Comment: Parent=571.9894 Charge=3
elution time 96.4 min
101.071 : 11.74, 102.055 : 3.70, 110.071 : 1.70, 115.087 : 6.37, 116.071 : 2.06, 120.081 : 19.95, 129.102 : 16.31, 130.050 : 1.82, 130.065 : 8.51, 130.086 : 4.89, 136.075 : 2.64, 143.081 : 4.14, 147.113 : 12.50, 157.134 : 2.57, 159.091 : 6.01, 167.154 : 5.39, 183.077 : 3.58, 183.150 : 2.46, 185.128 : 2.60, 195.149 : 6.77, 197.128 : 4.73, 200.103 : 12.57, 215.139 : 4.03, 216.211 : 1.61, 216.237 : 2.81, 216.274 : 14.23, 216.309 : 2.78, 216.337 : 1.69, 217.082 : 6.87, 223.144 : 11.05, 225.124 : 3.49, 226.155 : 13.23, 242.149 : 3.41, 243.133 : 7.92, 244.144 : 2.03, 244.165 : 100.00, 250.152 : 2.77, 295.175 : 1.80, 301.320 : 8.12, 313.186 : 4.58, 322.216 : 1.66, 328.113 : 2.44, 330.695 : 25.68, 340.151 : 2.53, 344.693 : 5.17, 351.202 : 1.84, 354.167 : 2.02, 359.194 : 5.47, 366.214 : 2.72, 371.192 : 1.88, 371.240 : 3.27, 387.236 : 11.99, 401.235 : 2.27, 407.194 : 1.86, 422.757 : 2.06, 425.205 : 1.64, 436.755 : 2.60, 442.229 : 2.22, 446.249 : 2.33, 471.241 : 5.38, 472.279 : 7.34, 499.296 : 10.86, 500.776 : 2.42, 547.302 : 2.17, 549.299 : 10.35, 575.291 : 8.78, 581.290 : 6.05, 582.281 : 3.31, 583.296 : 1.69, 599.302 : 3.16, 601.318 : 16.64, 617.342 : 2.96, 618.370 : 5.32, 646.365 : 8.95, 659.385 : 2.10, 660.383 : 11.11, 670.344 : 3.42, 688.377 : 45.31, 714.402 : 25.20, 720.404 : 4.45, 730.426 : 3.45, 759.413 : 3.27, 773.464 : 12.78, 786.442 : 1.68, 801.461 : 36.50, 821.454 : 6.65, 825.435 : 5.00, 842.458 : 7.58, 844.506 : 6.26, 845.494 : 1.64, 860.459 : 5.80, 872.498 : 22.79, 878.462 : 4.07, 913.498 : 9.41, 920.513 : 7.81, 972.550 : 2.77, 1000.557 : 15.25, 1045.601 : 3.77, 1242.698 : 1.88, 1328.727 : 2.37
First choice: AAFRELIAQLELDPK, high, 99%
Chemical formula: C78H128N20O23 | Mass error: +0.1 ppm | Share of listed intensity explained: 64% | Cleavages seen: 12 of 14 | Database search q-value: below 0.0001 | Organism: Mus musculus
Peaks accounted for: 147.113 (y1), 244.165 (y2), 359.194 (y3), 472.279 (y4), 601.318 (y5), 714.402 (y6), 842.458 (y7), 913.498 (y8), 786.442 (y13^2), 143.081 (b2), 446.249 (b4), 575.291 (b5), 688.377 (b6), 344.693 (b6^2), 801.461 (b7), 401.235 (b7^2), 872.498 (b8), 436.755 (b8^2), 1000.557 (b9), 129.102 (y1-18), 130.086 (y1-17), 226.155 (y2-18), 825.435 (y7-17), 115.087 (a2), 547.302 (a5), 660.383 (a6), 773.464 (a7), 844.506 (a8), 157.134 (internal-IA-28), 185.128 (internal-IA), 200.103 (internal-AQ), 215.139 (internal-EL-28), 225.124 (internal-EL-18), 242.149 (internal-QL), 243.133 (internal-EL), 313.186 (internal-IAQ), 371.192 (internal-QLE), 442.229 (internal-AQLE), 101.071 (imm. Q), 102.055 (imm. E), 120.081 (imm. F)

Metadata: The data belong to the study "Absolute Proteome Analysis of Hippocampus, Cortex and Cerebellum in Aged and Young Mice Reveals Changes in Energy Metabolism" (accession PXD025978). Taxonomy: Mus musculus. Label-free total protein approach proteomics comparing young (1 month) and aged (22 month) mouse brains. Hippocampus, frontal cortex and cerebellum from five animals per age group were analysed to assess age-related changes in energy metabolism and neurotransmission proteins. Sample conditions: strain: C57BL/10J; extract: SDS lysate, MED FASP LysC and trypsin digest. Digested with trypsin. Spectra were recorded on Q Exactive HF using HCD fragmentation.